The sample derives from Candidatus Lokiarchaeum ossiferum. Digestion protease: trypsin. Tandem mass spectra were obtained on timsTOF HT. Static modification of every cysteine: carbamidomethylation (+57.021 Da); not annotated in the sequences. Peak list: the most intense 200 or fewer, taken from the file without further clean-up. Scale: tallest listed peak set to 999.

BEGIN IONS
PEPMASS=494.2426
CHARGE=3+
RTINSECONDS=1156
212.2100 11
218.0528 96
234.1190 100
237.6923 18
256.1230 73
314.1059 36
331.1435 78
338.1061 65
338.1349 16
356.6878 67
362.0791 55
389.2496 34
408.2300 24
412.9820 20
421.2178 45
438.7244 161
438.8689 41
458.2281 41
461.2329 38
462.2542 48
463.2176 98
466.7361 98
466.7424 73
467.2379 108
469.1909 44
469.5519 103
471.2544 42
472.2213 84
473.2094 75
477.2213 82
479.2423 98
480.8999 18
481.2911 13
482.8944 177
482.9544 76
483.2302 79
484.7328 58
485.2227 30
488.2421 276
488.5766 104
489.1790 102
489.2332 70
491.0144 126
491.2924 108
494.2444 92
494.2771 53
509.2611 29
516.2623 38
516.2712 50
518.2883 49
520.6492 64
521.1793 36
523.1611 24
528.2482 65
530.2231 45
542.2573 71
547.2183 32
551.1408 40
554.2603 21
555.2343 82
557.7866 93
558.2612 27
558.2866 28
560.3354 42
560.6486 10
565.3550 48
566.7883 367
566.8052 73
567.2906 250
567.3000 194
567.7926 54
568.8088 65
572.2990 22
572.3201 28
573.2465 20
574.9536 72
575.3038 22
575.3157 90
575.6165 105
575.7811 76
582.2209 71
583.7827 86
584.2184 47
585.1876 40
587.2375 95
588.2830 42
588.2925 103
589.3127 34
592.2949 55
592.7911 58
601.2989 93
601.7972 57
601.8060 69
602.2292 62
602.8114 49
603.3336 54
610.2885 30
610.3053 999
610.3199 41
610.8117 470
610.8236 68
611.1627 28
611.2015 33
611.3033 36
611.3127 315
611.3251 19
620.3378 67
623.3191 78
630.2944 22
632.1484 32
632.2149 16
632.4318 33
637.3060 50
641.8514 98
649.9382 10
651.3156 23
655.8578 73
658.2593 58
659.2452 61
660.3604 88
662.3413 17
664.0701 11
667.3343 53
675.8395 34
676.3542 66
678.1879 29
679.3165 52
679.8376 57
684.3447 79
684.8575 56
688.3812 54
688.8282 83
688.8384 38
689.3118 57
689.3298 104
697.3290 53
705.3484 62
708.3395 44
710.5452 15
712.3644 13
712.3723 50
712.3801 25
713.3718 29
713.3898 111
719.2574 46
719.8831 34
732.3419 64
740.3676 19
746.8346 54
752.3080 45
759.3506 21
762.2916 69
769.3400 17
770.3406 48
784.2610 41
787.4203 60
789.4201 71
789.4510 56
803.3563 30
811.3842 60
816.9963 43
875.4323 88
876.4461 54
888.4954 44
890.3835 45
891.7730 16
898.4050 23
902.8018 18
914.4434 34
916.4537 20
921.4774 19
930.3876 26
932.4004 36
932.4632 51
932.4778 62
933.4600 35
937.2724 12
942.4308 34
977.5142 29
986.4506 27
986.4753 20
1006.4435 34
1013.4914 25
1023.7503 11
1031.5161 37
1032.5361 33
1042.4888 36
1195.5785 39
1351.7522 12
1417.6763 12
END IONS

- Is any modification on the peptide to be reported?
  No, none.

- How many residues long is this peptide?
  13 residues.

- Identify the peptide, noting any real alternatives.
  NFSTVGYHGENKK (prob. 0.99)

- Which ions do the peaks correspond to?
  y3 = 389.2496 | y4 = 518.2883 | y5 = 575.3157 | y6 = 712.3723 | y6 2+ = 356.6878 | y7 = 875.4323 | y8 = 932.4632 | y8 2+ = 466.7361 | y9 = 1031.5161 | y9 2+ = 516.2712 | y10 2+ = 566.7883 | y11 2+ = 610.3053 | b7 = 769.3400 | y8-H2O = 914.4434 | y10-H2O 2+ = 557.7866 | y11-H2O 2+ = 601.2989 | b3-H2O = 331.1435 | b6-H2O = 588.2830 | b9-H2O 2+ = 473.2094 | a2 = 234.1190 | precursor-H2O 3+ = 488.2421 | precursor 3+ = 494.2444 | y8 2+ isotope = 467.2379 | precursor-H2O 3+ isotope = 488.5766 | y10-H2O 2+ isotope = 558.2866 | y10 2+ isotope = 567.2906 | y10 2+ 2nd isotope = 567.7926 | y11-H2O 2+ isotope = 601.7972 | y11-H2O 2+ isotope = 601.8060 | y11 2+ isotope = 610.8117 | y6 isotope = 713.3718 | y8 isotope = 933.4600

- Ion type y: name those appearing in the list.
  y3, y4, y5, y6, y7, y8, y9, y10 and y11.

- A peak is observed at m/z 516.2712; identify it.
  m/z: 516.2712 | Ion: y9 2+ | Description: the last 9 residues (VGYHGENKK), charge 2+